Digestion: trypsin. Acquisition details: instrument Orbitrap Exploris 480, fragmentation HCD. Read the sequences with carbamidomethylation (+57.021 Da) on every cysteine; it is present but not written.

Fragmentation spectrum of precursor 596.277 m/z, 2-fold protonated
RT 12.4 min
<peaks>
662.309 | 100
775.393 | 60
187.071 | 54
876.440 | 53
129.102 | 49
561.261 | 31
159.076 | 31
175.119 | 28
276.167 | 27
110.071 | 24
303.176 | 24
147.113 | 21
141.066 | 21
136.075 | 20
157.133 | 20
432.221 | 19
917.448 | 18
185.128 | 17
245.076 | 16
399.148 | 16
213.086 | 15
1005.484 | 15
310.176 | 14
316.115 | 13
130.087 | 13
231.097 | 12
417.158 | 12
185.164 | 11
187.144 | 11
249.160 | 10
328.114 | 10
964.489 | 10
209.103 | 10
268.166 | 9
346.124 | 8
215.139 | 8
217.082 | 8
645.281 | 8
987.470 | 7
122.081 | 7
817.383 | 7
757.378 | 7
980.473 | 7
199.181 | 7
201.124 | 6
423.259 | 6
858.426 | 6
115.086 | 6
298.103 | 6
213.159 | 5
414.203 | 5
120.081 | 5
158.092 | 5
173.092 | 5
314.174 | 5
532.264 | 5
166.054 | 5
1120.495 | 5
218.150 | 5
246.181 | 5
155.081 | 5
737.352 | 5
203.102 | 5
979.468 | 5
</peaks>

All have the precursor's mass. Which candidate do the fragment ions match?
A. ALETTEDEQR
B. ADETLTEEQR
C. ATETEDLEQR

Final answer: B, ADETLTEEQR. Compare the matched b and y ions: 6 for A, 11 for B and 5 for C.

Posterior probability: 99%
Fragment assignments:
y5	662.309
y6	775.393
b2	187.071
y7	876.440
y4	561.261
a2	159.076
y1	175.119
y2	303.176
y3	432.221
int. DE	245.076
b4-18	399.148
int. ET-18	213.086
y8	1005.484
b3	316.115
int. ET	231.097
b4	417.158
int. TL-28	187.144
int. DET-18	328.114
int. DET	346.124
int. TL	215.139
int. DE-28	217.082
y5-17	645.281
y8-18	987.470
y6-18	757.378
y7-18	858.426
b3-18	298.103
y1-17	158.092
int. ET-28	203.102